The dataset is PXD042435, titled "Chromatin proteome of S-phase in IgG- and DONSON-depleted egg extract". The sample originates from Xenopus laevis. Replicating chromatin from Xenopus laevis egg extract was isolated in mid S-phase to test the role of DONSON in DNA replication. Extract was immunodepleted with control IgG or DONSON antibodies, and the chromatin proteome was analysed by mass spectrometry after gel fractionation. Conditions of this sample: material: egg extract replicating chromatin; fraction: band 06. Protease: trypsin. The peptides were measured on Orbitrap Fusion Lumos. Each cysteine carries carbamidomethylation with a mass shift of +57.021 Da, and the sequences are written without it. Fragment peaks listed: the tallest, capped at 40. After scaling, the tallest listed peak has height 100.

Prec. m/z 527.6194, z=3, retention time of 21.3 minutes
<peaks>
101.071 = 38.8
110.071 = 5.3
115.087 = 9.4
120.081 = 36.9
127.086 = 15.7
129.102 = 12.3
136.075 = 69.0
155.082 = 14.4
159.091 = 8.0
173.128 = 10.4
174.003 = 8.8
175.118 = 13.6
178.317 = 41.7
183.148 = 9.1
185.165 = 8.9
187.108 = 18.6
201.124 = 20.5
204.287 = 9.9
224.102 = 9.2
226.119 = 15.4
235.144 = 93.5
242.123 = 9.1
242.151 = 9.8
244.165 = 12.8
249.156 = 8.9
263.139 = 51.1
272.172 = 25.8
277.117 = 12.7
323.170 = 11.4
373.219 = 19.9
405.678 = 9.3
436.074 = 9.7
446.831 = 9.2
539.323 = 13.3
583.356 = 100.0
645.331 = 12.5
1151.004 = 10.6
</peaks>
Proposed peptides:
* VYLDGPPQQPLTPR - probable, 90%
Modifications: none
Theoretical neutral mass: 1579.8358 Da
Explained intensity: 59%
Backbone bonds with an ion: 5 of 13
Stretches of unproven order: V1-Y2, L3-Q9, P10-L11
Peaks accounted for:
mz,ion
101.071,immonium Q
127.086,internal-GP-CO
136.075,immonium Y
155.082,internal-GP
175.118,y1
226.119,internal-PQ
235.144,a2
263.139,b2
272.172,y2
323.170,internal-PPQ
373.219,y3
583.356,y5